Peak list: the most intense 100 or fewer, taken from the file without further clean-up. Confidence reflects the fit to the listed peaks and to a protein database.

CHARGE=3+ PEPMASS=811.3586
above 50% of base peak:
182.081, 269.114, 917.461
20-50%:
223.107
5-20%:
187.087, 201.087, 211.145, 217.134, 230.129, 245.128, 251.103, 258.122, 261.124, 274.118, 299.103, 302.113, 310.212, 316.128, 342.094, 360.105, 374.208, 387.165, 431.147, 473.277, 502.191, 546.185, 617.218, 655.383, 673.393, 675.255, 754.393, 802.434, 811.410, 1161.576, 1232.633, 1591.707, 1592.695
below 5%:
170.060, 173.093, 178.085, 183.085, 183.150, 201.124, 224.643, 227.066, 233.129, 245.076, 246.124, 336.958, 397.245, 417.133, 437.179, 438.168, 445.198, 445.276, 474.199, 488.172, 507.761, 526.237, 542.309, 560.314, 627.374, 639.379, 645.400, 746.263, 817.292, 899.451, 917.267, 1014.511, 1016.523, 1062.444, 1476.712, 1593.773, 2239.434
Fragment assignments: 182.081 -> y1, 269.114 -> y2, 526.237 -> y4, 261.124 -> b2, 374.208 -> b3, 473.277 -> b4, 560.314 -> b5, 673.393 -> b6, 802.434 -> b7, 917.461 -> b8, 1014.511 -> b9, 1161.576 -> b10, 1232.633 -> b11, 1591.707 -> b14, 251.103 -> y2-18, 437.179 -> y3-18, 655.383 -> b6-18, 899.451 -> b8-18, 233.129 -> a2, 645.400 -> a6, 173.093 -> AE-28 internal, 183.150 -> PI-28 internal, 201.087 -> AE internal, 201.124 -> SI internal, 211.145 -> PI internal, 217.134 -> PF-28 internal, 227.066 -> ED-18 internal, 230.129 -> AW-28 internal, 245.076 -> ED internal, 245.128 -> PF internal, 246.124 -> WS-28 internal, 258.122 -> AW internal, 274.118 -> WS internal, 302.113 -> DW internal, 310.212 -> PIV internal, 316.128 -> WE internal, 342.094 -> EDD-18 internal, 360.105 -> EDD internal, 387.165 -> WEA internal, 397.245 -> PIVS internal, 474.199 -> EAWS internal, 502.191 -> DWEA internal, 546.185 -> EDDW internal, 183.085 -> y1 iso1
Interpretation: YPIVSIEDPFAEDDWEAWSY
Certainty: 99%
Molecular formula: C115H150N22O37
Matched intensity: 77%
Bonds covered: 14 of 19
Protein match: Enolase (BJF96_g7533, A0A2J8FR21)
Location: 291-310
Taxon: Verticillium dahliae
Neutral mass: 2431.054 Da
Peptide ends: one end was not made by the enzyme
Residues the ladder does not order: Y1-P2, E12-D14, W15-E16, A17-W18

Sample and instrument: The sample was prepared from Verticillium dahliae JR2. Experimental condition: strain: JR2; material: mycelium; medium: potato dextrose medium; time: 5 days growth; extract: GFP-Trap pull-down eluate. The protease here was trypsin. For these measurements the instrument was Q Exactive HF. Fragments with a clear isotope pattern were recalculated as singly charged ions.